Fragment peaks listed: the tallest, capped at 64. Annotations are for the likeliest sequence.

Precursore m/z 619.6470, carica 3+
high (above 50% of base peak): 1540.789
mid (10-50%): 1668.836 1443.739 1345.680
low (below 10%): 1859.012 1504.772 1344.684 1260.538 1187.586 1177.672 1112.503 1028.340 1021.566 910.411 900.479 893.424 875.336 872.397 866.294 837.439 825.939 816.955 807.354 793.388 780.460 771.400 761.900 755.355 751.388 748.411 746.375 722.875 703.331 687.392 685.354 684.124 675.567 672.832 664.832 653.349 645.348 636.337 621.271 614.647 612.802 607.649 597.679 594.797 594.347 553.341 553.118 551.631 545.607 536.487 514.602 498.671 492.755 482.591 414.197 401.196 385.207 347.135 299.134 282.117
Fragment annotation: 837.439 y6; 492.755 y7^2+ +F; 1344.684 y11; 672.832 y11^2+; 1443.739 y12 +V; 1540.789 y13 +P; 1668.836 y14 +Q; 414.197 b4; 761.900 y13-18^2+; 825.939 y14-18^2+; 299.134 b3-18; 755.355 b8-17
Putative peptide: STQPVGTTTFEHWPIR (prob. 65%); else another sequence or form (prob. 35%)
Precursor neutral mass: 1855.919 Da

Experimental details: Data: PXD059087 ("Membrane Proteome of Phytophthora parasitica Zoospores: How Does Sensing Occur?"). Source organism: Phytophthora nicotianae. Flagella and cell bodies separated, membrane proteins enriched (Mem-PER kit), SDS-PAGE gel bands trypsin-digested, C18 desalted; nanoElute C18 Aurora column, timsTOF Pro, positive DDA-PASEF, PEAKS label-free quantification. Experimental condition: material: zoospore flagella membrane fraction; time: zoospore stage; medium: V8 liquid medium, then 2% water agar for 7 days, zoospores released in water; extract: membrane-enriched (Mem-PER), SDS-PAGE gel band in-gel tryptic digest. Proteins were proteolysed with trypsin. Source instrument: timsTOF Pro.